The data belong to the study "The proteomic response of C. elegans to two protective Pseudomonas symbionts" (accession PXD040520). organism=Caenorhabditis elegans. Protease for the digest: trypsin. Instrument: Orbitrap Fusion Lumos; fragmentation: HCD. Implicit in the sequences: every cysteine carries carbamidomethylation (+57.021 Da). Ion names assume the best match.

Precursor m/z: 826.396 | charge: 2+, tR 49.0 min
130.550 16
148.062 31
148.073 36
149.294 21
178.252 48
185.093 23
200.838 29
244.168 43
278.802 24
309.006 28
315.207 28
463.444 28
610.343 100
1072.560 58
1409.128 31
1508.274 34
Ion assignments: 244.168 (y(2) +PK), 315.207 (y(3) +A), 1072.560 (y(10)), 185.093 (b(2)-H2O)
Assignment: TTETM[Oxidation]TETGQQLAPK (low)
Observed mass: 1650.777 Da